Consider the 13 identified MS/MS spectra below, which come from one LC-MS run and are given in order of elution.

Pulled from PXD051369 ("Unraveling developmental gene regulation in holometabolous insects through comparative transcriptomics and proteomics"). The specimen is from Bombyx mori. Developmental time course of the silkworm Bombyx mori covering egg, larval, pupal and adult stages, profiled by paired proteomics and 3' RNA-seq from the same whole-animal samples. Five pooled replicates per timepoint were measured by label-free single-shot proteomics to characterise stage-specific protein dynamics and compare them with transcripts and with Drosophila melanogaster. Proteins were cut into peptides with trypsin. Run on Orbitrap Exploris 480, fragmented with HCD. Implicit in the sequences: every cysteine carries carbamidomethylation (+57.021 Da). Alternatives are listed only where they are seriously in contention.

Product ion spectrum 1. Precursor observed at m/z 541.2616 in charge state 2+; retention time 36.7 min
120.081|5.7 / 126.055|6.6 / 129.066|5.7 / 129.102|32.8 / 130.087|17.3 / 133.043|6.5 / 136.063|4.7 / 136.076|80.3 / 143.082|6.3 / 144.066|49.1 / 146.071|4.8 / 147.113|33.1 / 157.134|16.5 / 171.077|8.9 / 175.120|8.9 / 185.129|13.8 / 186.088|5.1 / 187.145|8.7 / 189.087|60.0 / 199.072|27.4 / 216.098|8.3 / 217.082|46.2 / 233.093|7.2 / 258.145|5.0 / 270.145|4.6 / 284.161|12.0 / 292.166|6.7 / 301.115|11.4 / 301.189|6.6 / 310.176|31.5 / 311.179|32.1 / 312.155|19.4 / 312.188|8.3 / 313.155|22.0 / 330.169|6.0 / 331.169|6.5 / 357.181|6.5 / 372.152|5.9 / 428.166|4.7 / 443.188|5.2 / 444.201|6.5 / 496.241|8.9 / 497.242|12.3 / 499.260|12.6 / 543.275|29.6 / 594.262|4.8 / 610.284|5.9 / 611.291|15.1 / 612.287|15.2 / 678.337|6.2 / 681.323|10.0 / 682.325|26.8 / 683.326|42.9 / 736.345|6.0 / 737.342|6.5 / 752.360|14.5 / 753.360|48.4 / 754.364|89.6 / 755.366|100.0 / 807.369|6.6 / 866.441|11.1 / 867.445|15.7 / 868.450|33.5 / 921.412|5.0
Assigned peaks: y1 +K 147.113, y2 +Y 310.176, y4 +GE 496.241, y5 +N 610.284, y6 +A 681.323, y7 +A 752.360, b2 +DT 217.082, b3 +I 330.169, y1-H2O 129.102, y1-NH3 130.087, y2-H2O 292.166, b2-H2O 199.072, b3-H2O 312.155, a2 189.087, int(NGE) 301.115, int(ANGE) 372.152, Y immonium 136.076
Candidate: DTIAANGEYK
Probability: 0.99

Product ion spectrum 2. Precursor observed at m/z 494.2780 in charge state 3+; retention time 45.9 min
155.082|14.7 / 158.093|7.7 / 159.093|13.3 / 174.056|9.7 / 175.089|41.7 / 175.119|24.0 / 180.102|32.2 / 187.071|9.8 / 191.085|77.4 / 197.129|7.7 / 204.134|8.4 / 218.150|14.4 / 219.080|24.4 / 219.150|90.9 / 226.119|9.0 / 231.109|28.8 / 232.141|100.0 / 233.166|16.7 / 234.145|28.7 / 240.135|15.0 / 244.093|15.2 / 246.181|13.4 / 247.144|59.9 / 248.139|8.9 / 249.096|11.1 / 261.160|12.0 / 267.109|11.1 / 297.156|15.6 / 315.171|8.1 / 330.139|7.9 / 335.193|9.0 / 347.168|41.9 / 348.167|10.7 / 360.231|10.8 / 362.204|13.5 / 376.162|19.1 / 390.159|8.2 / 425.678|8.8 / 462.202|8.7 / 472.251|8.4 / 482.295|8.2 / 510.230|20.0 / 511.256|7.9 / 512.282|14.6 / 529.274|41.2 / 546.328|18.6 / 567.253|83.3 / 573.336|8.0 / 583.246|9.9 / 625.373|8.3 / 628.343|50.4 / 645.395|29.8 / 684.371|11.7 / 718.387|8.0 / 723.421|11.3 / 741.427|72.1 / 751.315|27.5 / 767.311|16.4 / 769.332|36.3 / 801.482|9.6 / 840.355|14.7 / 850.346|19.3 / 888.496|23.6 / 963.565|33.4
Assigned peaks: y2 +VK 246.181, y4 +HE 512.282, y5 +L 625.373, y8 +PQL 963.565, y9^2 +K 546.328, y11^2 +M(+15.99)E 684.371, b2-CH4SO 197.129
Candidate: IM(+15.99)EKPQLLHEVK
Probability: 0.90

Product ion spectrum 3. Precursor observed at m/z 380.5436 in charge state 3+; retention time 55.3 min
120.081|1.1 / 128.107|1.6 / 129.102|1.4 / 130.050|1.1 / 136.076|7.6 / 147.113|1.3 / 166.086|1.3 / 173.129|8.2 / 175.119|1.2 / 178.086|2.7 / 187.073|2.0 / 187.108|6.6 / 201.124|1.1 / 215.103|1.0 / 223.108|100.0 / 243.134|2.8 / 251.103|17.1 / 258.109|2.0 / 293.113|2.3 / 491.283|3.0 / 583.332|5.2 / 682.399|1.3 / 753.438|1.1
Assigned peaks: y1 +R 175.119, y5 583.332, y6 +V 682.399, y7 +A 753.438, b2 +TV 201.124, a2 173.129
Candidate: TVADAVSAHLR
Probability: 0.90

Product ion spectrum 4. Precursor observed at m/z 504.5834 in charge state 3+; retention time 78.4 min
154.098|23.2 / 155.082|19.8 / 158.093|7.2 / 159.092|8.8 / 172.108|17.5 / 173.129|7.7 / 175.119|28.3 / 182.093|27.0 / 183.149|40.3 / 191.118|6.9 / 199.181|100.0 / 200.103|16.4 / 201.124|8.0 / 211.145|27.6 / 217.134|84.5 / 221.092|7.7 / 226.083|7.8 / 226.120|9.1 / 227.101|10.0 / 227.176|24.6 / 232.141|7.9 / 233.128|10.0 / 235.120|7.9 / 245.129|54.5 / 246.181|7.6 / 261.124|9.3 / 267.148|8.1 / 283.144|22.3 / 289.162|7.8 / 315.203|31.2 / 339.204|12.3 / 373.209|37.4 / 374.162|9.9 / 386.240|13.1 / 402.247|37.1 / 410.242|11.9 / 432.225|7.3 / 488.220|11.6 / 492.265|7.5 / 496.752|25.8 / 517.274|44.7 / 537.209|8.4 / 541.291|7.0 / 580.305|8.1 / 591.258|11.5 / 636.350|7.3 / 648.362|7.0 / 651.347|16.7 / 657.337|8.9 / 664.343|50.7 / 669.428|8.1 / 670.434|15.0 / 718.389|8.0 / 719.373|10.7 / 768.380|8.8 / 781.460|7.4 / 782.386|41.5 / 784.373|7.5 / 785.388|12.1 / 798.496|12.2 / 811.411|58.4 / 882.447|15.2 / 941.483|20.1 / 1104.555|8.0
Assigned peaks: y3 +PEK 373.209, y5 +FH 657.337, y6 +Q 785.388, y8 +GV 941.483, y9 +Y 1104.555, b2 +YP 261.124, y4-H2O 492.265, y6-NH3 768.380, a2 233.128
Candidate: YPFYGVQFHPEK
Probability: 0.90

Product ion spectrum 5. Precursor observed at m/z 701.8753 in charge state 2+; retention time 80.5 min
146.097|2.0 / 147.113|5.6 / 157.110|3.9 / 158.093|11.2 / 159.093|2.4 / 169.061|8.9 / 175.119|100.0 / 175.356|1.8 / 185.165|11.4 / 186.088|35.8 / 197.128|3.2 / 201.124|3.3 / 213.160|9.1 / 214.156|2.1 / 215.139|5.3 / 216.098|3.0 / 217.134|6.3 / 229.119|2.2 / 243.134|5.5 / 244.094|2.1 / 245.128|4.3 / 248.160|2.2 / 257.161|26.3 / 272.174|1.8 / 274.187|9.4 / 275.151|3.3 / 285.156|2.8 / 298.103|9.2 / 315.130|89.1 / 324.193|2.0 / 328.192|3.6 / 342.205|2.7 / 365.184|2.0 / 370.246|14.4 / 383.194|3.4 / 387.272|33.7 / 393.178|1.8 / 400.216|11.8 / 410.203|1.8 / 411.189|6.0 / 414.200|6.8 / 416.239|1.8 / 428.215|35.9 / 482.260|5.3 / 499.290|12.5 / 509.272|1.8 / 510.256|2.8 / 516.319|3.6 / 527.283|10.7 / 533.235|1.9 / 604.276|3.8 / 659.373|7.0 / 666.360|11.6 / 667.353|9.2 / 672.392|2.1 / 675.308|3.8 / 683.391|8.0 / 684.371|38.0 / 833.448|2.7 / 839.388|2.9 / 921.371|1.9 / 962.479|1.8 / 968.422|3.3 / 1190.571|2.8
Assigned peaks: y1 +K 147.113, y8 833.448, y9 +E 962.479, y11 +DL 1190.571, b2 +VI 213.160, b3 +D 328.192, a2 185.165
Candidate: VIDLEGTVDVQSK
Probability: 0.85
Alternative assignments: another sequence or form, 0.15

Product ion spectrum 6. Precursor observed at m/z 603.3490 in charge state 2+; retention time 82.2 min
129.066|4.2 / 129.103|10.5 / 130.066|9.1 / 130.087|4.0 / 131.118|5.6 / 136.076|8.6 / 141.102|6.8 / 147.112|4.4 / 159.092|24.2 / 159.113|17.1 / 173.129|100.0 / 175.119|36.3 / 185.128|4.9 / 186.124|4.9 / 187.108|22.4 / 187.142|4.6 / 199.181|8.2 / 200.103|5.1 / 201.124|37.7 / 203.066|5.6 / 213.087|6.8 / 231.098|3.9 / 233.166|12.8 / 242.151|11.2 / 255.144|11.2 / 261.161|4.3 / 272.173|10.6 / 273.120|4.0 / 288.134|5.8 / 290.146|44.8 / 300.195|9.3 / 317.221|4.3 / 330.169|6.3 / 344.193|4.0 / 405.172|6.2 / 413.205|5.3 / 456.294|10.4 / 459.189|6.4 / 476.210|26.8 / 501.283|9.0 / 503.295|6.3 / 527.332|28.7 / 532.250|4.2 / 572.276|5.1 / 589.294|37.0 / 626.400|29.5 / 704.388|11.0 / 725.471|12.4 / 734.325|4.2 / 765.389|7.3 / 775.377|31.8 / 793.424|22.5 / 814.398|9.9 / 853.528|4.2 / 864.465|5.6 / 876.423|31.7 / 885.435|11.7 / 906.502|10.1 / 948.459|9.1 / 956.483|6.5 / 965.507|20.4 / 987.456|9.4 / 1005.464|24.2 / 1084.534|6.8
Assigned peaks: y1 +K 147.112, y3 +IG 317.221, y9 793.424, y10 +I 906.502, b2 +SV 187.108, b3 +I 300.195, y1-H2O 129.103, y1-NH3 130.087, y2-H2O 186.124, y11-H2O^2 501.283, a2 159.113
Candidate: SVIIGGGTGFIGK
Probability: 0.90
Likely interfering peptide: IQTVFDNLTR, charge 2, m/z 603.83; its peaks: y1 175.119, b2 242.151, y4 503.295, y6 765.389, y7 864.465, y8 965.507

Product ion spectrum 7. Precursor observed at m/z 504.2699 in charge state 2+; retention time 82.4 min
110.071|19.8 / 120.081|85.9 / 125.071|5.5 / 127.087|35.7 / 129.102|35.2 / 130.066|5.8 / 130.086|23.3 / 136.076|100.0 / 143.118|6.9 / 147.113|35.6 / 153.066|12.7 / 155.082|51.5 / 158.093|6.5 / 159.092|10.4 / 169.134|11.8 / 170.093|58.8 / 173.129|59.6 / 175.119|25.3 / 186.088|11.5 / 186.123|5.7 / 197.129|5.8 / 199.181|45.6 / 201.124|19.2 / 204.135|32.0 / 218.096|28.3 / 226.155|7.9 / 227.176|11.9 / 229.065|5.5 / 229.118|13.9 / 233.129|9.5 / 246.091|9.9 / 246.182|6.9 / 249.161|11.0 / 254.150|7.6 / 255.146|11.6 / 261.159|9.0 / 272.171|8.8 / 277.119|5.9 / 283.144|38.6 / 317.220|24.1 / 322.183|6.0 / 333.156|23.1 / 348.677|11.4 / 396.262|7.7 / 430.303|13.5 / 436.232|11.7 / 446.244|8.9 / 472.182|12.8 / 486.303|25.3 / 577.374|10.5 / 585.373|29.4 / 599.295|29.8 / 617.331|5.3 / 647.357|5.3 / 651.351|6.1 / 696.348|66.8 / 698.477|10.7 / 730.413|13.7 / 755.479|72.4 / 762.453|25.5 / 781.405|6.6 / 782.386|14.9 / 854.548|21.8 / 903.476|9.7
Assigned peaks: y1 +K 147.113, y2 +G 204.135, y3 +L 317.220, y4 +L 430.303, y5 +F 577.374, y7 +GQ 762.453, b2 +NM 246.091, y1-H2O 129.102, y1-NH3 130.086, y2-H2O 186.123, b2-NH3 229.065, a2 218.096, int(GQF) 333.156, int(GQFL) 446.244, F immonium 120.081
Candidate: NMGQFLLGK
Probability: 0.99

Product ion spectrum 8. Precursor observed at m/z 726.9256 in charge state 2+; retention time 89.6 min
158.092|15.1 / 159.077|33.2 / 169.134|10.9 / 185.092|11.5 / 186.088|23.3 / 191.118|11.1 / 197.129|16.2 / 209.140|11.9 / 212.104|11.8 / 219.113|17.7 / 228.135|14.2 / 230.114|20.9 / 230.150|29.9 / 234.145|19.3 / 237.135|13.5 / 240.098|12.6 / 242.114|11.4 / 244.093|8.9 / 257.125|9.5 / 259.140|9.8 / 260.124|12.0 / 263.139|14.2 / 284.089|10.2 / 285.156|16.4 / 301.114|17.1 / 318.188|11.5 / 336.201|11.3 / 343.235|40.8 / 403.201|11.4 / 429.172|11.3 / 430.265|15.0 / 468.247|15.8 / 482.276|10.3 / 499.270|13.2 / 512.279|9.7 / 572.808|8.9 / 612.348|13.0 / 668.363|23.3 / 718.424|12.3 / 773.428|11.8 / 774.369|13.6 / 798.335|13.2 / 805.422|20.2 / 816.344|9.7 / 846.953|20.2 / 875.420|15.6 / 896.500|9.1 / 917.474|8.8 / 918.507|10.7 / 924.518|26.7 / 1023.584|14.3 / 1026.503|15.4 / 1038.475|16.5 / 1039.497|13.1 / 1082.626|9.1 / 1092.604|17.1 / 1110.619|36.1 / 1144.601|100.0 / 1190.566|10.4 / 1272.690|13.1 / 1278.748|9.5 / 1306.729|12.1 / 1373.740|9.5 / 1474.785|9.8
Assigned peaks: y3 +PVK 343.235, y4 +S 430.265, b4 482.276, b8 924.518, b9 +V 1023.584, b10 +S 1110.619, b12 +PV 1306.729, y12-H2O 1278.748, b2-NH3 237.135, b10-H2O 1092.604, a10 1082.626, precursor-NH3^2 718.424
Candidate: RPIDLISEVSPVK
Probability: 0.90
Likely interfering peptide: SATQGNQQINAVFATTKPEIHSLSFSK, charge 4, m/z 726.88; its peaks: b2 159.077, y2 234.145, b3 260.124, y4 468.247, y6 668.363, y7 805.422, y8 918.507, y10 1144.601, y11 1272.690, y12 1373.740, y13 1474.785

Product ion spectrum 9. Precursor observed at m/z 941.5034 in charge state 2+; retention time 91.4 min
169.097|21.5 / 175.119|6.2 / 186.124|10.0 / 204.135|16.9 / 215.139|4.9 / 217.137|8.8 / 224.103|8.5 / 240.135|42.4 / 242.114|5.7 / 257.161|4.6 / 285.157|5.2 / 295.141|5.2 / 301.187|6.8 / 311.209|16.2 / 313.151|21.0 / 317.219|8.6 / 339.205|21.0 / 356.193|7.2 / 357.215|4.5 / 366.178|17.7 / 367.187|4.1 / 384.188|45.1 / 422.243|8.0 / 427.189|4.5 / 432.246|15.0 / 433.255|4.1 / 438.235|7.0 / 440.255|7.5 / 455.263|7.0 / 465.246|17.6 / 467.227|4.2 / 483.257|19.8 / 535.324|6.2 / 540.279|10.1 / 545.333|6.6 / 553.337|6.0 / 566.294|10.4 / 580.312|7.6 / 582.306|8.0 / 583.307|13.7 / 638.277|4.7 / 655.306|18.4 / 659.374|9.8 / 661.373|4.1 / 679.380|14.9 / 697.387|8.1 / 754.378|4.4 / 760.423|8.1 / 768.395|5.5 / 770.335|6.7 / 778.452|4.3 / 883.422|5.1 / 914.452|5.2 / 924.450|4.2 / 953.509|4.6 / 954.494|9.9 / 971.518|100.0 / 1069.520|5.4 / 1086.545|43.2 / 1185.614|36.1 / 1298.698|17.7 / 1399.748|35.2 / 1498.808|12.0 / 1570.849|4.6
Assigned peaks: y2 +GK 204.135, y3 +L 317.219, y4 +D 432.246, y5 +I 545.333, y6 +N 659.374, y7 +T 760.423, y9 +PN 971.518, y10 +D 1086.545, y11 +V 1185.614, y12 +L 1298.698, y13 +T 1399.748, y14 +V 1498.808, b3 +GSP 242.114, b4 +A 313.151, b5 +A 384.188, b6 +V 483.257, b8 +TL 697.387, y2-H2O 186.124, y9-H2O 953.509, y9-NH3 954.494, y10-NH3 1069.520, b3-H2O 224.103, b4-H2O 295.141, b5-H2O 366.178, b6-H2O 465.246, b7-H2O 566.294, b8-H2O 679.380, b9-H2O 778.452, a4 285.157, a5 356.193, a6 455.263, int(PA) 169.097, int(TL) 215.139, int(PAA) 240.135, int(PAAV) 339.205, int(PNTNI) 540.279, int(PAAVTL) 553.337, int(PNTNID) 655.306
Candidate: GSPAAVTLVDPNTNIDLGK
Probability: 0.99

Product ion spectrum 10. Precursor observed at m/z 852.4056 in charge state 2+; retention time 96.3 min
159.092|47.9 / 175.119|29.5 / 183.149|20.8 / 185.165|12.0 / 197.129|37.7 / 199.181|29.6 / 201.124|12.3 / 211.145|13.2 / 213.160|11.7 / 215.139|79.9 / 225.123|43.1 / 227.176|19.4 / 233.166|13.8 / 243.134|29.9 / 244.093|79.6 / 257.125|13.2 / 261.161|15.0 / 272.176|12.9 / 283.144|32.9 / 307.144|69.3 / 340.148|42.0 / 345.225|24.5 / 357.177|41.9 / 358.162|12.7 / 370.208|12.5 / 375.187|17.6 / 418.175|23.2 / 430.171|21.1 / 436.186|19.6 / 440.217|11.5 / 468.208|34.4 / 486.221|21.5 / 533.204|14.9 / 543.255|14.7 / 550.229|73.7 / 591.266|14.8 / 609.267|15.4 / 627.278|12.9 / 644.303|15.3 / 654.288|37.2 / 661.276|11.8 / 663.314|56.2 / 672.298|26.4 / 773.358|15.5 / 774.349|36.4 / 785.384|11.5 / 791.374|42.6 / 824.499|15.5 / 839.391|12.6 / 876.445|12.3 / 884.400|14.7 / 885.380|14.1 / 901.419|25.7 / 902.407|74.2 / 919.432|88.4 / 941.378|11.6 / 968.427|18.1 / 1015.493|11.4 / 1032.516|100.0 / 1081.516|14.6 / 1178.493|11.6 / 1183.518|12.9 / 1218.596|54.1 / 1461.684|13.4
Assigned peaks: y2 +CK 307.144, y3 +E 436.186, y4 +N 550.229, y5 +L 663.314, y6 +Q 791.374, y7 +Q 919.432, y8 +I 1032.516, y9 +W 1218.596, y11 +DQ 1461.684, b2 +EL 243.134, b3 +D 358.162, b4 +Q 486.221, b5 +W 672.298, b6 +I 785.384, y3-H2O 418.175, y4-NH3 533.204, y6-H2O 773.358, y6-NH3 774.349, y7-H2O 901.419, y7-NH3 902.407, y8-NH3 1015.493, b2-H2O 225.123, b3-H2O 340.148, b4-H2O 468.208, b5-H2O 654.288, a2 215.139, a5 644.303, int(DQ) 244.093, int(QQ) 257.125, int(LDQ) 357.177, int(IQQ) 370.208, int(DQW) 430.171, int(LDQW) 543.255, W immonium 159.092
Candidate: ELDQWIQQLNECK
Probability: 0.99

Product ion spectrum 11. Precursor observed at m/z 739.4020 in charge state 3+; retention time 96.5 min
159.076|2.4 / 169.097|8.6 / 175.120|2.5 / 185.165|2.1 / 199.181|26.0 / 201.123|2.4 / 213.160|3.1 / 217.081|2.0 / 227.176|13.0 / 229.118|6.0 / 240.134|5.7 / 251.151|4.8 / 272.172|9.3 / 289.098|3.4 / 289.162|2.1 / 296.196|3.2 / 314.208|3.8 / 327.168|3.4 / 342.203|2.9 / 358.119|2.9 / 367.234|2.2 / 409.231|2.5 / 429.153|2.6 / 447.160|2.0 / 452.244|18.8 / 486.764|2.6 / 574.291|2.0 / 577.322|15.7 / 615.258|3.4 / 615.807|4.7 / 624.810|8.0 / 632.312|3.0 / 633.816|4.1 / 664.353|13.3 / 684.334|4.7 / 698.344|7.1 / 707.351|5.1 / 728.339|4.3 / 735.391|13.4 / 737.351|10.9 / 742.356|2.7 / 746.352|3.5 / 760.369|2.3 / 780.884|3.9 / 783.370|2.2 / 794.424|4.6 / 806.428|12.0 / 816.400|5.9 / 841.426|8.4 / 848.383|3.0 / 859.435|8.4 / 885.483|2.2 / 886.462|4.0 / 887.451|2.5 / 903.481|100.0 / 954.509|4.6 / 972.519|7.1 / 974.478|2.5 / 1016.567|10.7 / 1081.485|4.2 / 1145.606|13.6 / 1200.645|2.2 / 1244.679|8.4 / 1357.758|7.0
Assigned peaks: y1 +R 175.120, y2 +P 272.172, y3 +H 409.231, y5 +PA 577.322, y5^2 289.162, y6 +S 664.353, y7 +A 735.391, y8 +A 806.428, y9 +P 903.481, y9^2 452.244, y10 +L 1016.567, y11 +E 1145.606, y12 +V 1244.679, y13 +L 1357.758, b2 +LL 227.176, b3 +S 314.208, b8 760.369, b9 +V 859.435, b10 +L 972.519, y9-NH3 886.462, b3-H2O 296.196, b4-H2O 367.234, b8-H2O 742.356, b9-H2O 841.426, b10-H2O 954.509, a2 199.181, int(SA) 159.076, int(PA) 169.097, int(VL-CO) 185.165, int(LS) 201.123, int(VL) 213.160, int(VE) 229.118, int(PAA) 240.134, int(ACG) 289.098, int(PAAS) 327.168, int(LVE) 342.203
Candidate: LLSACGASVLVELPAASPAHPR
Probability: 0.99

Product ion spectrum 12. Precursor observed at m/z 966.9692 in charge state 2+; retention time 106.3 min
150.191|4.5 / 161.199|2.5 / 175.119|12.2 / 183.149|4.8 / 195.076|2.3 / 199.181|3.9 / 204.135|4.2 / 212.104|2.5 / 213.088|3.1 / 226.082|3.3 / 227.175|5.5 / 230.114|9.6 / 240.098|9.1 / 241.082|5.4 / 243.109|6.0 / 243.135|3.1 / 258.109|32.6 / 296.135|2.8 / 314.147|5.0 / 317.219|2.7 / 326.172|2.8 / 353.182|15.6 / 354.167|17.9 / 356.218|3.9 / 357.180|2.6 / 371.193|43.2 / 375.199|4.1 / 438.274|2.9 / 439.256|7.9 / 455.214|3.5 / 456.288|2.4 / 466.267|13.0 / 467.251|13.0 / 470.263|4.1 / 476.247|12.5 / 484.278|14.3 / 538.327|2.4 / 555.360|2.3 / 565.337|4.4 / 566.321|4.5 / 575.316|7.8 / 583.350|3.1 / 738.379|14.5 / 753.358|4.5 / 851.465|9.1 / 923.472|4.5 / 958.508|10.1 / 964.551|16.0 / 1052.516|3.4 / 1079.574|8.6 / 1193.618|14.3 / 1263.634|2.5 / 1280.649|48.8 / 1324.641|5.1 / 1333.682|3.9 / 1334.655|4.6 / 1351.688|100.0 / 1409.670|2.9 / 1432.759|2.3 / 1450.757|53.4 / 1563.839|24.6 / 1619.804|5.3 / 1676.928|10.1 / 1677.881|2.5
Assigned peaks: y2 +GK 204.135, y3 +I 317.219, y6 +CFE 753.358, y8 +GI 923.472, y9 +E 1052.516, y12 +EDI 1409.670, y14 +PI 1619.804, b2 +QN 243.109, b3 +A 314.147, y5-H2O 575.316, b2-NH3 226.082, b3-H2O 296.135
Candidate: QNAPIEDIEGICFEIGK
Probability: 0.90
Likely interfering peptide: QELLVASNDLLYVTAER, charge 2, m/z 967.52; its peaks: y1 175.119, b2 258.109, b3 371.193, y3 375.199, y4 476.247, b4 484.278, b5 583.350, y6 738.379, y7 851.465, y8 964.551, y9 1079.574, y10 1193.618, y11 1280.649, y12 1351.688, y13 1450.757, y14 1563.839, y15 1676.928

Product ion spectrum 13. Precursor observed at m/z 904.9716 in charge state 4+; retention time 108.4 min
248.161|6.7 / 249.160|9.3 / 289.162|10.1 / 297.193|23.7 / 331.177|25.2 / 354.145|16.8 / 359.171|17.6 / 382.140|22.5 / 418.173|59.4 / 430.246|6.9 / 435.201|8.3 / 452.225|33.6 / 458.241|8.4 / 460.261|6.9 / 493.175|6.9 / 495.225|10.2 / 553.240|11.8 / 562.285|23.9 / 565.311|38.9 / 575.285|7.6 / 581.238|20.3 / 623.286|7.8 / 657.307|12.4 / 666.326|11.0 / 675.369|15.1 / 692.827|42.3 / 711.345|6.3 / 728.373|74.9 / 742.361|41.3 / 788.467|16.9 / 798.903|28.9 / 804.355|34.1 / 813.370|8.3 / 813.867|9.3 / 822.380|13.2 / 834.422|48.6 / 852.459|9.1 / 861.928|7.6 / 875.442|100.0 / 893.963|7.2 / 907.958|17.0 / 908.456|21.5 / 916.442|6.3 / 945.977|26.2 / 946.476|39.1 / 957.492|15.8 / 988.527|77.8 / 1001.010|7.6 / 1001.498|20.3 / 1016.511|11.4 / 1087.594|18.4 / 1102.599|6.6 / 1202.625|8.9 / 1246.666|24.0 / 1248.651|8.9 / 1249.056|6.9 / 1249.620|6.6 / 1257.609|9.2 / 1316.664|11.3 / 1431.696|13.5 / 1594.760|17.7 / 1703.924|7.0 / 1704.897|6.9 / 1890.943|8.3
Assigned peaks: y2 +TK 248.161, y5 +GQE 562.285, y6 +L 675.369, y12 1246.666, y17^2 852.459, b11^2 657.307, b12^2 +A 692.827, b13^2 +V 742.361, b14^2 +I 798.903, b15^2 +A 834.422, b16^2 +F 907.958, b17^2 +V 957.492, int(EHS) 354.145, int(PGGF) 359.171, int(PGGFV) 458.241, b16^2 iso1 908.456
Candidate: CLHLEHSEHGLAVIAFVPGGFVGSSNILLGQETK
Probability: 0.90